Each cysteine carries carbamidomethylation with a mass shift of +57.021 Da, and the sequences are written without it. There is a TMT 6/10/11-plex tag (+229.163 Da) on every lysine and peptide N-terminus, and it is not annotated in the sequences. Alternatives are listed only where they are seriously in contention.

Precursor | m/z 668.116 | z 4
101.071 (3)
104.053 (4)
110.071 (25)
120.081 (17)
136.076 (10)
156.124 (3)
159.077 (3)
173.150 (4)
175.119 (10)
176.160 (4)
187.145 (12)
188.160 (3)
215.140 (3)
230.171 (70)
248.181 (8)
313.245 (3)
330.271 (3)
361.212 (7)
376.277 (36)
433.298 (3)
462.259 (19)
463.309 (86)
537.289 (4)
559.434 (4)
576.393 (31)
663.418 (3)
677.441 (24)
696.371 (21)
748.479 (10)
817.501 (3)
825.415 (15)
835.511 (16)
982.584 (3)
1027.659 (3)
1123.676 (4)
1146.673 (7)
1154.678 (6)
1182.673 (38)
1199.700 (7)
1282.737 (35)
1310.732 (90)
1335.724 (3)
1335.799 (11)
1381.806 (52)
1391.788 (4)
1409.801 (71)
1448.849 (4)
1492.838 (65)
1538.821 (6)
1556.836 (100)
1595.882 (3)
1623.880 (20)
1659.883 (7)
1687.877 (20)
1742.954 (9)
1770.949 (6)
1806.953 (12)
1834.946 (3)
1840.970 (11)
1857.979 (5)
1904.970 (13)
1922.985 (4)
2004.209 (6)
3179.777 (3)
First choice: MTPHEKQVM(+15.99)MFSATLSK
Confidence: moderate
Other possibilities: MTPHEKQVMM(+15.99)FSATLSK (very weak)
Protein match: Spliceosome RNA helicase DDX39B (DDX39B, Q13838)
Organism: Homo sapiens
Peak annotations (first sequence): Imm-Q = 101.071, Imm-M = 104.053, Imm-H = 110.071, Imm-F = 120.081, internal SA = 159.077, internal TL-28 = 187.145, internal TL = 215.140, intact tag = 230.171, b1 = 361.212, y1 = 376.277, b2 = 462.259, y2 = 463.309, y3 = 576.393, y4 = 677.441, b4 = 696.371, y5 = 748.479, y6-18 = 817.501, b5 = 825.415, y6 = 835.511, y7 = 982.584, a6 = 1154.678, b6 = 1182.673, a7 = 1282.737, b7 = 1310.732, a8 = 1381.806, b8-18 = 1391.788, b8 = 1409.801, b9-64 = 1492.838, b9-18 = 1538.821, b9 = 1556.836, b10-64 = 1623.880, a10 = 1659.883, b10 = 1687.877, b11-64 = 1770.949, a11 = 1806.953, b11 = 1834.946, b12-64 = 1857.979

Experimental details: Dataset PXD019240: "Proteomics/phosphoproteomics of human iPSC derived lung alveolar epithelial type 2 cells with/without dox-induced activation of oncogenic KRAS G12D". The sample was obtained from Homo sapiens. The sample: strain: iPSC line with NKX2-1 GFP and SFTPC tdTomato reporters; material: iPSC-derived alveolar epithelial type 2 cells; genotype: doxycycline-inducible KRAS G12D in AAVS1; extract: whole proteome; tmt mix: doxycycline vs vehicle. Digestion: trypsin. Mass spectrometer used: Q Exactive HF-X. Charge deconvolution was applied to those fragments whose charge was readable.